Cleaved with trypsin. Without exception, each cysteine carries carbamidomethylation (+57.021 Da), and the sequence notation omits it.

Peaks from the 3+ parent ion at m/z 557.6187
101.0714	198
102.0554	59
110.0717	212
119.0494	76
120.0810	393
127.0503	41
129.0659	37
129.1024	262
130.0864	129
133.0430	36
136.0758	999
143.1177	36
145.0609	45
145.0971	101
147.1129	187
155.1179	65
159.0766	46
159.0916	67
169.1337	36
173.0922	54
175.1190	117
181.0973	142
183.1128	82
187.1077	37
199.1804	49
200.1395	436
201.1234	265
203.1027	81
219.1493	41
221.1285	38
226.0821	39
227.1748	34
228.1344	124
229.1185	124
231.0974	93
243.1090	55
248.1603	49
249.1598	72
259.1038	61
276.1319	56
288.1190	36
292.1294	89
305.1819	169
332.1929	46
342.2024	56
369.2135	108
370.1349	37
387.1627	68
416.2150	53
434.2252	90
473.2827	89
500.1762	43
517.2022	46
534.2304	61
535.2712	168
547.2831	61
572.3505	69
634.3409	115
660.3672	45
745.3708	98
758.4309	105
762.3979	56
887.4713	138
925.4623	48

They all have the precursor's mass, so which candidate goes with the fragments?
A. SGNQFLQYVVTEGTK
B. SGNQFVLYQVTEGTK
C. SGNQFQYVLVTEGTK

It's B: SGNQFVLYQVTEGTK. The matched b and y ions number 10 for A, 12 for B and 10 for C.

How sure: 0.99
Annotated peaks:
- y1, 147.11
- y2, 248.16
- y3, 305.18
- y4, 434.23
- y5, 535.27
- y6, 634.34
- y7, 762.40
- y8, 925.46
- b2, 145.06
- b3, 259.10
- b4, 387.16
- b5, 534.23
- y1-18, 129.10
- y1-17, 130.09
- y4-18, 416.22
- y7-17, 745.37
- b2-18, 127.05
- b4-17, 370.13
- b5-17, 517.20
- internal GT, 159.08
- internal VT-18, 183.11
- internal QV-28, 200.14
- internal VT, 201.12
- internal TE-28, 203.10
- internal QV, 228.13
- internal TE, 231.10
- internal NQ, 243.11
- internal QF, 276.13
- internal TEG, 288.12
- internal YQ, 292.13
- Q immonium, 101.07
- E immonium, 102.06
- F immonium, 120.08
- Y immonium, 136.08